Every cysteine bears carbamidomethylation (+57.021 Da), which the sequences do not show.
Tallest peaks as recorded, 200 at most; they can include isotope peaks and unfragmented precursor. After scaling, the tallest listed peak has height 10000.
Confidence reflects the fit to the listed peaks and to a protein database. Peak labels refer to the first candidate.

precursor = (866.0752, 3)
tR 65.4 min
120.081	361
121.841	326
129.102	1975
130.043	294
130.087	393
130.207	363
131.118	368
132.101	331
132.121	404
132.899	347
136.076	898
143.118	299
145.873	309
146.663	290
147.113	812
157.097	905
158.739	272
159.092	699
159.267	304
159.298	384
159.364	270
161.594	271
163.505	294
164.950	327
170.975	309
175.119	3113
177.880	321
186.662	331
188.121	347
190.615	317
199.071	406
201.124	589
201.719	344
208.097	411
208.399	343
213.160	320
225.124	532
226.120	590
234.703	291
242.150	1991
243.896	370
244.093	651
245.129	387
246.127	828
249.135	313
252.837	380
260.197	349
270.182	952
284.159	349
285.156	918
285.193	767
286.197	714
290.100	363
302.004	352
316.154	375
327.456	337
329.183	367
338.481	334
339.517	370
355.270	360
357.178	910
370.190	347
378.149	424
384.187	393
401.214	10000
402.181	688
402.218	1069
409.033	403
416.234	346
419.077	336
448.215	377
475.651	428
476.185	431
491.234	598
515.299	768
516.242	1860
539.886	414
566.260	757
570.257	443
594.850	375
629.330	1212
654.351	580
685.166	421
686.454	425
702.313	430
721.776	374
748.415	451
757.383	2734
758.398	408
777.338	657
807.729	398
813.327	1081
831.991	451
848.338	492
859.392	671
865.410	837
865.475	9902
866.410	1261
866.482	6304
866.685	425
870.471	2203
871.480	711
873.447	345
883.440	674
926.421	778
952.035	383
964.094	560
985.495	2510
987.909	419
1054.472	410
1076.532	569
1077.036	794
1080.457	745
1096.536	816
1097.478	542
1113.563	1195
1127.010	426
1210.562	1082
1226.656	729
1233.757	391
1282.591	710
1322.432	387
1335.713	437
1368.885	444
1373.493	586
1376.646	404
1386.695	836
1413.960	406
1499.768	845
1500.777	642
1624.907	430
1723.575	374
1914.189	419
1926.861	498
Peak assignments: y1 +R (175.119), y3 +PE (401.214), y4 +D (516.242), y5 +L (629.330), y6 +Q (757.383), y7 +I (870.471), y8 +D (985.495), y9 +Q (1113.563), y10 +L (1226.656), y11 +C (1386.695), y12 +I (1499.768), y14^2 +HE (883.440), y18^2 (1076.532), b1 +(carb)-L (157.097), b2 +Q (285.156), b9 (1097.478), b10 +I (1210.562), y3-NH3 (384.187), y6-H2O^2 (370.190), y9-NH3 (1096.536), b9-NH3 (1080.457), a1 (129.102), internal SL (201.124), internal LQ (242.150), internal QD (244.093), internal SLD (316.154), internal LQD (357.178), internal CLQ (402.181), internal CSLD (476.185), y3 isotope (402.218), y7 isotope (871.480), y18^2 isotope (1077.036), y12 isotope (1500.777)
Peptide: (carb)-LQCSLDAHEICLQDIQLDPER
P(correct): 99%
Elemental formula: C107H174N32O39S2 | Mass error: -0.8 ppm | Intensity explained: 42% | Protein's organism: Homo sapiens | Observed mass: 2595.204 Da

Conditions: The specimen is from Homo sapiens. Conditions of this sample: clinical group: histologically normal; time: adult; material: monocytes; extract: basic reversed-phase peptide fractionation; method: basic reversed-phase fractionation, LTQ Orbitrap Elite; fraction: 08. Protein cleavage by trypsin. MS2 fragmentation method: HCD.